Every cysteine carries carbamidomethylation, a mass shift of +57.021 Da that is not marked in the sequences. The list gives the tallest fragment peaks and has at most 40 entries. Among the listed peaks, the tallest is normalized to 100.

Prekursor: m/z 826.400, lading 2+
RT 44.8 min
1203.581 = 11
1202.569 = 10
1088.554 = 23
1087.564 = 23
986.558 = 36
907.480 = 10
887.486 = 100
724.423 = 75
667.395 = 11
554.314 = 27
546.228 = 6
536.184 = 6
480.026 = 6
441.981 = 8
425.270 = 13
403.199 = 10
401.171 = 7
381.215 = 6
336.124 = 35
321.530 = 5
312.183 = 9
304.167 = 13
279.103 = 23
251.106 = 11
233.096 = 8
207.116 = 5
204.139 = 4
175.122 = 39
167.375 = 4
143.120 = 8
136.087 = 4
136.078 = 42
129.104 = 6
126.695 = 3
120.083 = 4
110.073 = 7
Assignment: YDGKDSVYGLELHR (90%)
Intensity explained: 69% | Cleavages seen: 10 of 13 | Protein: Spindlin-4 (SPIN4, Q56A73) | Protein positions: 78-91 | Protein's organism: Homo sapiens | Neutral mass: 1650.785 Da
Peak annotations:
110.073	Imm-H
136.078	Imm-Y
175.122	y1
251.106	a2
279.103	b2
312.183	y2
336.124	b3
425.270	y3
554.314	y4
667.395	y5
724.423	y6
887.486	y7
986.558	y8

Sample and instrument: Sample organism: Homo sapiens. Digestion was done with trypsin. The fragments were produced by HCD.